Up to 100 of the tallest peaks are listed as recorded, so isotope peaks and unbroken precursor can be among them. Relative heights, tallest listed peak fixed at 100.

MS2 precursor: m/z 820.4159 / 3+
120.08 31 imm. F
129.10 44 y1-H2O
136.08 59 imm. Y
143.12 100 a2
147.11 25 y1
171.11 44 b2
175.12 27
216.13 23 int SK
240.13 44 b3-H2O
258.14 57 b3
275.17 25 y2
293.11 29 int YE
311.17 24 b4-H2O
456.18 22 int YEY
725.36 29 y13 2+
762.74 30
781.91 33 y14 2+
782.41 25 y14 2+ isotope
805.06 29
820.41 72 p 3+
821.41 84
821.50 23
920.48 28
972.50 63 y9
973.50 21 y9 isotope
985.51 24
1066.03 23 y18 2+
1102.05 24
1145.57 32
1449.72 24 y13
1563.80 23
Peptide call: GLSAYEYILFDSKPDIATAEQK (high, 90%)
Mods: none
Calculated monoisotopic mass: 2458.2268 Da
Precursor mass error: -0.4 ppm
Bonds covered: 8 of 21
Precursor neutral mass: 2458.226 Da
Order not fixed by the main ion series: G1-L2, Y5-I8, F10-K13, P14-E20

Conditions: Experimental condition: material: biological traces on historical clothing; extract: SDS-PAGE single band, trypsin digest. Digest: trypsin. The measurements were made on Orbitrap Astral.